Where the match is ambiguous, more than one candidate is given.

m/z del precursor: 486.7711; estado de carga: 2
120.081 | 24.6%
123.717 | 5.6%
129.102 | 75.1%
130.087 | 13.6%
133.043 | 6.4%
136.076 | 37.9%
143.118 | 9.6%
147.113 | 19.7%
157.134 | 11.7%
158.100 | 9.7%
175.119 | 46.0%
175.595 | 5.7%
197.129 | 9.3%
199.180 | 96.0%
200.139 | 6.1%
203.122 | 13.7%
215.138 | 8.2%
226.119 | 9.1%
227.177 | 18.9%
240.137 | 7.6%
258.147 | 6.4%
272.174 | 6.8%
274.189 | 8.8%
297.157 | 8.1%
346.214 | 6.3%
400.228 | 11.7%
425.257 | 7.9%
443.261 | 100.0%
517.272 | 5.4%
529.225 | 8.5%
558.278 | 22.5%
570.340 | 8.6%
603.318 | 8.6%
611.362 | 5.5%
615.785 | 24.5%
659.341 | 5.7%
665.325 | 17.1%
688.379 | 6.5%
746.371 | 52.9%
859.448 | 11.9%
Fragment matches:
- 129.102: y1-H2O
- 130.087: y1-NH3
- 147.113: y1
- 199.180: a2
- 200.139: y2-H2O
- 226.119: int(PGA)
- 227.177: b2
- 297.157: int(PGAA)
- 346.214: y4
- 443.261: y5
- 558.278: y6
- 659.341: y7
- 746.371: y8
- 859.448: y9
Proposed sequence: LLSTDPGAAK
ID confidence: 99%
PTMs: none
Molecular formula: C42H73N11O15
Monoisotopic mass: 971.5288 Da
Error: -1.1 ppm
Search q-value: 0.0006
Observed mass: 971.528 Da
Order taken from the database: G7-A9

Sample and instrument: The proteins underwent trypsin digestion. Tandem mass spectra were obtained on Q Exactive HF.